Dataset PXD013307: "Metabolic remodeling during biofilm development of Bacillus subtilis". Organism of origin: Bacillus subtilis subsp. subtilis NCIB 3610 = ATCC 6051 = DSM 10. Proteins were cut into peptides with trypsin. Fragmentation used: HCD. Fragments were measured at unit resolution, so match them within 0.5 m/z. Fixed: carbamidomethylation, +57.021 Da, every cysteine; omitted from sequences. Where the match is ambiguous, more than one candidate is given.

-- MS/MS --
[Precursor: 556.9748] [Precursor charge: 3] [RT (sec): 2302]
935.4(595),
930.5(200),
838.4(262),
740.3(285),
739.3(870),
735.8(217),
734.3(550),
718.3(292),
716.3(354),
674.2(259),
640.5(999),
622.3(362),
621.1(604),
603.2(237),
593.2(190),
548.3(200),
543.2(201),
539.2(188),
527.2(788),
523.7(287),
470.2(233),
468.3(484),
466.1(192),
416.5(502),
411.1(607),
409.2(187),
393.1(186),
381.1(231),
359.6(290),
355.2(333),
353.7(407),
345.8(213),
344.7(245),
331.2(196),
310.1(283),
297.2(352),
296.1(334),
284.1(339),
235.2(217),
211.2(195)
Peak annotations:
  284.1 y2
  355.2 y3
  470.2 y4
  527.2 y5
  739.3 y7
  838.4 y8
  935.4 y9
  468.3 y9^2
  310.1 b3
  411.1 b4
  621.1 b6
  734.3 b7
  416.5 b8^2
  930.5 b9
  466.1 b9^2
  393.1 b4-H2O
  603.2 b6-H2O
  716.3 b7-H2O
  593.2 a6
  740.3 y7 M+1
Rank 1: GDHTPIIPVVIGDAHK
ID confidence: 99%
Formula: C75H121N21O22
Theoretical neutral mass: 1667.8995 Da
Precursor mass error: +1.8 ppm
Bond coverage: 10 of 15
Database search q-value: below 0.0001
From protein: 8-amino-7-oxononanoate synthase 2 (bioF, P53556)
Residues: 314-329
Stretches of unproven order: G1-H3, P5-I6, V10-I11, H15-K16